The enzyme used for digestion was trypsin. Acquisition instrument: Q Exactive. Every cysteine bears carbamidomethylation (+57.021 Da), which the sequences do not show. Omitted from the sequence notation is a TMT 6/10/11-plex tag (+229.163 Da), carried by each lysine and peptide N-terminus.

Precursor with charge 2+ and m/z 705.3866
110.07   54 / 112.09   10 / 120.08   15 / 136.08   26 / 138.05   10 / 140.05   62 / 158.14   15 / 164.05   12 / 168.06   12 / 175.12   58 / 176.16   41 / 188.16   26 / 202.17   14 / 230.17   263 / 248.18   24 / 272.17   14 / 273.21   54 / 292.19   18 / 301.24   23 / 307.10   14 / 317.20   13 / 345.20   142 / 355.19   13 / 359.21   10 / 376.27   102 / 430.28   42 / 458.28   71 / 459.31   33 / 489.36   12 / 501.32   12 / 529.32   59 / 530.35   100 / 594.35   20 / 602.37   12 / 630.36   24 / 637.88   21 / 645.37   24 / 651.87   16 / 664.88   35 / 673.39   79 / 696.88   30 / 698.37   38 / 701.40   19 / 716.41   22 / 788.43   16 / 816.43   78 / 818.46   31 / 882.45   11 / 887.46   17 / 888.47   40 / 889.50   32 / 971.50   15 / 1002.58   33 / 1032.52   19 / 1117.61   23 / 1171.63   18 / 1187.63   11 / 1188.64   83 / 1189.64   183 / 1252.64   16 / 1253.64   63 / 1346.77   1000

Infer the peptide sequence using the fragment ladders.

The precursor is at m/z 705.3866, its charge is 2+, and its neutral mass is 1408.759 Da.

Starting from a proton (1.007), the b series reads from the N-terminus:
b1 345.20: +344.19 = D with the terminal +229.16
b2 458.28: +113.08 = L/I
b3 529.32: +71.04 = A
b4 630.36: +101.04 = T
b5 701.40: +71.04 = A
b6 816.43: +115.03 = D
b7 887.46: +71.03 = A
What is left from the last b ion to MH+ less water: 504.30 = maybe K(+229.16) + M(+15.99); order not shown

So far the sequence reads DLATADA[gap 504.30], with masses in place of the unread parts. L = Leu or Ile.

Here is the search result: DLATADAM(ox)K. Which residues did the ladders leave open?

The gap of 504.30 is M(ox)K(tmt), calculated 504.293.
Whole peptide: calculated 1408.764 Da, measured 1408.759.

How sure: confident, 99%
Fragment assignments:
cleaved tag	230.17
a1	317.20
b1	345.20
y4^2	355.19
y1	376.27
a2	430.28
b2	458.28
y2-CH4SO	459.31
a3	501.32
b3	529.32
y3-CH4SO	530.35
y3	594.35
a4	602.37
b4	630.36
y4-CH4SO	645.37
precursor-CH4SO^2	673.39
precursor-NH3^2	696.88
b5	701.40
y5-CH4SO	716.41
a6	788.43
b6	816.43
b7	887.46